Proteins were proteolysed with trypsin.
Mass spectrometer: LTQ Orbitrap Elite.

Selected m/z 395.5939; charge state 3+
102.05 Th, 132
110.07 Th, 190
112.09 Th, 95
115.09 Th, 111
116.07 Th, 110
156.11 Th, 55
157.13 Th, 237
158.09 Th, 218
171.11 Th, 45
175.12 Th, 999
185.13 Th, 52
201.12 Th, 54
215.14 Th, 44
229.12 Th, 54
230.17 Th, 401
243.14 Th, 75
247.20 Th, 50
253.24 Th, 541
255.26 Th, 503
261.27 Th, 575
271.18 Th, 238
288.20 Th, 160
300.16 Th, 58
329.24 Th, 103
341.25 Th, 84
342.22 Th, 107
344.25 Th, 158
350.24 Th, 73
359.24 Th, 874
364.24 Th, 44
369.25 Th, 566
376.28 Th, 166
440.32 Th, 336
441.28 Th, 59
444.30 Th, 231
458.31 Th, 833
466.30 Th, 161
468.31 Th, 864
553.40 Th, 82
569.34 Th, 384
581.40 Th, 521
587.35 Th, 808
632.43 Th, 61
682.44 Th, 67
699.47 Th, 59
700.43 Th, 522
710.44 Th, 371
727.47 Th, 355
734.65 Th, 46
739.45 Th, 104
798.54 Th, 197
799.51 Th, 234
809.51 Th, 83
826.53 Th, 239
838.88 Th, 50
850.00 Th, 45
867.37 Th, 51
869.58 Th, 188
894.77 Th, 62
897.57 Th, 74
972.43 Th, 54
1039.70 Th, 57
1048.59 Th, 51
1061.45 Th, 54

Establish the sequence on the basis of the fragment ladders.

The precursor ion at m/z 395.5939 carries charge 3+, so its neutral mass is 1183.760 Da.

y-ion ladder, read starting at the C-terminus, from H2O plus a proton (19.018):
y1 175.12: +156.10 = R
y2 288.20: +113.08 = L/I
y3 359.24: +71.04 = A
y4 458.31: +99.07 = V
y5 587.35: +129.04 = E
y6 700.43: +113.08 = L/I
y7 799.51: +99.08 = V
The last y ion falls 385.26 short of MH+, which corresponds to R with the terminal +229.16

b-ion series, N-terminus onward, starting at 1.007 (a proton):
b? 727.47: +726.46 = unidentified residues
b? 826.53: +99.06 = V
b? 897.57: +71.04 = A
Subtracting water and the last b ion from MH+: 269.19 = possibly L/I + R

For the matched peptide, [+229.1629]-RVLEVAIR, the calculated mass is 1183.760 Da. Telling L from I takes more than these masses.

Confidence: 0.99
Fragment matches: 175.12 (y1), 359.24 (y3), 468.31 (b2-NH3), 458.31 (y4), 587.35 (y5), 700.43 (y6), 581.40 (b3-NH3), 230.17 (whole tag), 569.34 (y5-H2O), 710.44 (b4-NH3), 727.47 (b4), 826.53 (b5), 271.18 (y2-NH3), 157.13 (int. AI-CO), 799.51 (y7), 158.09 (y1-NH3), 798.54 (a5), 869.58 (a6), 288.20 (y2), 102.05 (immonium E), 342.22 (y3-NH3), 112.09 (immonium R-NH3), 809.51 (b5-NH3), 243.14 (int. LE), 897.57 (b6), 441.28 (y4-NH3), 699.47 (a4), 300.16 (int. EVA), 201.12 (int. EV-CO), 229.12 (int. EV), 185.13 (int. AI), 171.11 (int. VA), 215.14 (int. LE-CO), 364.24 (b4++)